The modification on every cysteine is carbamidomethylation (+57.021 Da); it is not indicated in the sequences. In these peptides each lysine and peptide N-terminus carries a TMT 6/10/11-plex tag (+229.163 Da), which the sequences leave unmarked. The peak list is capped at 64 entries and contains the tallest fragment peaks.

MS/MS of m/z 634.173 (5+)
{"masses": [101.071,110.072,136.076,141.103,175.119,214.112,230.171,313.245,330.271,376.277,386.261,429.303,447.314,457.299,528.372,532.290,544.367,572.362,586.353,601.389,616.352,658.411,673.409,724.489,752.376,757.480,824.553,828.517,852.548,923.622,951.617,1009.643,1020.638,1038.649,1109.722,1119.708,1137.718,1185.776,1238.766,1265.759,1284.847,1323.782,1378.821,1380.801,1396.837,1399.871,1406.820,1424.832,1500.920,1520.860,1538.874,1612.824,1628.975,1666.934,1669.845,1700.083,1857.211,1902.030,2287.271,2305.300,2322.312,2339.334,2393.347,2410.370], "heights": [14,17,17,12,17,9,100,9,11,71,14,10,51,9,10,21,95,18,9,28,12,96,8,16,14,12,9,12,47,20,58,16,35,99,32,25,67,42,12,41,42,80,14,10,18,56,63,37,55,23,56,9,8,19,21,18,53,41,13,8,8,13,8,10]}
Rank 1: KHQVSVEGTNQTDVKAVGGPAK
Reliability: 0.99
Other candidates: none close
Mods: only the fixed ones
Chemical formula: C127[13C]16H240N34[15N]4O41
Matched intensity: 78%
Bond coverage: 19 of 21
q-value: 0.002
Species: Homo sapiens
Peak labels: 101.071 [imm(Q)] | 110.072 [imm(H)] | 230.171 [cleaved tag] | 376.277 [y1] | 429.303 [y2-H2O] | 447.314 [y2] | 528.372 [int. VKA] | 544.367 [y3] | 572.362 [int. DVK] | 601.389 [y4] | 658.411 [y5] | 673.409 [int. TDVK] | 724.489 [b2] | 757.480 [y6] | 824.553 [a3] | 828.517 [y7] | 852.548 [b3] | 923.622 [a4] | 951.617 [b4] | 1020.638 [b5-H2O] | 1038.649 [b5] | 1109.722 [a6] | 1119.708 [b6-H2O] | 1137.718 [b6] | 1185.776 [y8] | 1284.847 [y9] | 1323.782 [b8] | 1396.837 [a9] | 1399.871 [y10] | 1406.820 [b9-H2O] | 1424.832 [b9] | 1500.920 [y11] | 1520.860 [b10-H2O] | 1538.874 [b10] | 1628.975 [y12] | 1666.934 [b11] | 2322.312 [b15-NH3] | 2339.334 [b15] | 2393.347 [b16-NH3] | 2410.370 [b16]

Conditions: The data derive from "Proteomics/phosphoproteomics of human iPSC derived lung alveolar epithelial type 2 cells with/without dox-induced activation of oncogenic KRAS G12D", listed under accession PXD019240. Sample origin: Homo sapiens. The protease here was trypsin. The spectra were recorded on Q Exactive HF-X. Peaks come from MaxQuant's processed lists, in which most multiply charged fragments are given as 1+.